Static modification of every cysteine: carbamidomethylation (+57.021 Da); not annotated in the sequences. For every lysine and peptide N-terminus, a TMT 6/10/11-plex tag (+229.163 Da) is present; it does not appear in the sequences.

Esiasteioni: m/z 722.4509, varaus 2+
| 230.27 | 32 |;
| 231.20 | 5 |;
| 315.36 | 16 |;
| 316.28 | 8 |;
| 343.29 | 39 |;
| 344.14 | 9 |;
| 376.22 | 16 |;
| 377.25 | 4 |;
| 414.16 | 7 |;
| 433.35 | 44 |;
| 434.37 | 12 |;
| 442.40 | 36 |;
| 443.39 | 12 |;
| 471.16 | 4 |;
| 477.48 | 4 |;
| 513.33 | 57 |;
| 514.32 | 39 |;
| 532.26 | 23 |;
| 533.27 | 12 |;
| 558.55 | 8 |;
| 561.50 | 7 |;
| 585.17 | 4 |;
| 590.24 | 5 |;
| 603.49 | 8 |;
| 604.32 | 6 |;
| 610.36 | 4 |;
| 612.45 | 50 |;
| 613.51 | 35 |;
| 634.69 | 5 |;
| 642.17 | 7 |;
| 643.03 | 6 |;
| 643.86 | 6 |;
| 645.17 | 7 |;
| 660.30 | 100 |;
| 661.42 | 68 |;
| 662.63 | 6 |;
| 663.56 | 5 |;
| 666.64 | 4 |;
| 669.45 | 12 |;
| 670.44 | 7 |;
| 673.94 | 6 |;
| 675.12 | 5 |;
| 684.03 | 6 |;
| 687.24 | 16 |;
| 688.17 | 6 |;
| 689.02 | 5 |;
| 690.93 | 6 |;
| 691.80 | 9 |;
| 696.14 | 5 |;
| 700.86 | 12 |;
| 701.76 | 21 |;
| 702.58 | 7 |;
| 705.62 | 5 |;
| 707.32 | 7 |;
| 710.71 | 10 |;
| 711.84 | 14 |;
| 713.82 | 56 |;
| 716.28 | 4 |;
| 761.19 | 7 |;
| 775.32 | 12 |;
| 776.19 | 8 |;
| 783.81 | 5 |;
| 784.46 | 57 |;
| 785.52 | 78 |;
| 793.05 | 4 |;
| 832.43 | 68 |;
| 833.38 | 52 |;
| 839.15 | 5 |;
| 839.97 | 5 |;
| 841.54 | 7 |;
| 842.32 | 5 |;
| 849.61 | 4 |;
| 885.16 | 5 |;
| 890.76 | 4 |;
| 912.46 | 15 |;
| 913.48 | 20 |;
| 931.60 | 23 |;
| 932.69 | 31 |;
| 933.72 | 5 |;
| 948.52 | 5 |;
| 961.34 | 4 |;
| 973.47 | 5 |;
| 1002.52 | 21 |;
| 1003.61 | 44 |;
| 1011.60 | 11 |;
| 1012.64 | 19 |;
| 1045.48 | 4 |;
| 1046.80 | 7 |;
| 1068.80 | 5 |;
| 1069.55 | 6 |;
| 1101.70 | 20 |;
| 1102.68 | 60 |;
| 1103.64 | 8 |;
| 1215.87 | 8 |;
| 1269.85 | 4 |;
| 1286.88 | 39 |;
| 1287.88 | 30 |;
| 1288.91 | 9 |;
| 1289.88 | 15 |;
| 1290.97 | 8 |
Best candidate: IVAVGDGAVGK
Certainty: 99%
Competing matches: none close
Monoisotopic mass: 1442.8863 Da; Mass error: +0.7 ppm; Bond coverage: 10 of 10; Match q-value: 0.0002
What each peak is: 660.30 y5; 832.43 y7; 784.46 b6; 513.33 b3; 713.82 prec-18^2; 612.45 b4; 433.35 y2; 343.29 b1; 442.40 b2; 931.60 y8; 532.26 y3; 1002.52 y9; 1101.70 y10; 913.48 y8-18; 376.22 y1; 315.36 a1; 912.46 b8; 775.32 y6; 443.39 b2 13C; 669.45 b5; 434.37 y2 13C; 1011.60 b9; 603.49 y4; 841.54 b7; 1068.80 b10; 377.25 y1 13C

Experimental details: Sample: Paratrimastix pyriformis. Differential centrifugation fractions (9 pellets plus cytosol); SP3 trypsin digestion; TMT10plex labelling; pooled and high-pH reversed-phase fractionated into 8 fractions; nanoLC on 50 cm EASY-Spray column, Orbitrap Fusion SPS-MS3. Conditions of this sample: material: cells; tmt channels: differential centrifugation subcellular fractions (LOPIT). Protease used: trypsin. Instrument: Orbitrap Fusion (fragmentation by CID). Low-resolution MS/MS; allow 0.5 m/z on fragment masses.